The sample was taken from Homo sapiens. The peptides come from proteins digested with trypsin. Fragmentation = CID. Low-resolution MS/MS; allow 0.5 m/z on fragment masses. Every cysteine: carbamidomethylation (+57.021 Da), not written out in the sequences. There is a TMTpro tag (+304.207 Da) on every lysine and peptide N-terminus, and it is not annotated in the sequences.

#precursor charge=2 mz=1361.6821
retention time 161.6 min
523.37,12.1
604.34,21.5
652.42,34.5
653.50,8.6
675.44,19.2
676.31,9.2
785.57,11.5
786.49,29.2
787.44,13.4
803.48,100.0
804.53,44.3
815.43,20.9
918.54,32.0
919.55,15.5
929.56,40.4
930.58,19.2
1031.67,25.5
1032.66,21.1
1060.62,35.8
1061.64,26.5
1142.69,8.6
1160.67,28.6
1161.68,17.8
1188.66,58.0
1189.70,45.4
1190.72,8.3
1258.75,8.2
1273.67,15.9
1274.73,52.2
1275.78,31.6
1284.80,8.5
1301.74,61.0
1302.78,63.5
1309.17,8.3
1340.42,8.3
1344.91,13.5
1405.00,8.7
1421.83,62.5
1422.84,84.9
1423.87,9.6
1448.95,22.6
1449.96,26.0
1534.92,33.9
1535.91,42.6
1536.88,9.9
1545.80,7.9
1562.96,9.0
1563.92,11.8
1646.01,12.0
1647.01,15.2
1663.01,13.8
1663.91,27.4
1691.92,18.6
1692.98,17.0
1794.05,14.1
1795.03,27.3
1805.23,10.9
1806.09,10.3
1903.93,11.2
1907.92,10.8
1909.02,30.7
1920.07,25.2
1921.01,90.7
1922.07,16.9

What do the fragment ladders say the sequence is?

The precursor appears at m/z 1361.6821 with charge 2+; its neutral mass is 2721.350 Da.

y series, read from the C-terminus, starting from water plus a proton (19.018):
y 604.34: +585.32 = a stretch of undetermined residues
y 675.44: +71.10 = A
y 803.48: +128.04 = Q
y 918.54: +115.06 = D
y 1031.67: +113.13 = L/I
y 1160.67: +129.00 = E
y 1274.73: +114.06 = N
y 1421.83: +147.10 = F
y 1534.92: +113.09 = L/I
y 1663.01: +128.09 = Q
y 1794.05: +131.04 = M
y 1907.92: +113.87 = N
Difference between MH+ and the last y ion: 814.44 = a stretch of undetermined residues

Reading from the N-terminal end, the b series starts at a proton (1.007):
b2 523.37: +522.36 = a gap, perhaps A + F, or A + M(+15.99), or M + S, after taking off the terminal +304.21
b3 652.42: +129.05 = E
b4 815.43: +163.01 = Y
b5 929.56: +114.13 = N
b6 1060.62: +131.06 = M
b7 1188.66: +128.04 = Q
b8 1301.74: +113.08 = L/I
b9 1448.95: +147.21 = F
b10 1562.96: +114.01 = N
b11 1691.92: +128.96 = E
b13 1920.07: +228.15 = a gap, perhaps D + L/I, or E + V, or M + P, or N + N

From these steps alone: [522.36]EYNMQLFNELDQA[585.32]. Any L could be I.

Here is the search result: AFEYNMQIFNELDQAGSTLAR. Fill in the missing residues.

522.36: (tmtpro)-AF, 522.313 by calculation
585.32: GSTLAR, 585.323 by calculation
Peptide mass: 2721.339 Da (calculated).

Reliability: firm
Fragment matches: {"b2": 523.37, "y6": 604.34, "b3": 652.42, "b3 isotope": 653.50, "y7": 675.44, "y7 isotope": 676.31, "y8-18": 785.57, "y8-17": 786.49, "y8-17 isotope": 787.44, "y8": 803.48, "y8 isotope": 804.53, "b4": 815.43, "y9": 918.54, "y9 isotope": 919.55, "b5": 929.56, "b5 isotope": 930.58, "y10": 1031.67, "y10 isotope": 1032.66, "b6": 1060.62, "b6 isotope": 1061.64, "y11-18": 1142.69, "y11": 1160.67, "y11 isotope": 1161.68, "b7": 1188.66, "b7 isotope": 1189.70, "a8": 1273.67, "y12": 1274.73, "y12 isotope": 1275.78, "b8-17": 1284.80, "b8": 1301.74, "y13": 1421.83, "b9": 1448.95, "y14": 1534.92, "b10-17": 1545.80, "b10": 1562.96, "y15": 1663.01, "a11": 1663.91, "b11": 1691.92, "b11 isotope": 1692.98, "y16": 1794.05, "y17": 1907.92, "b13": 1920.07}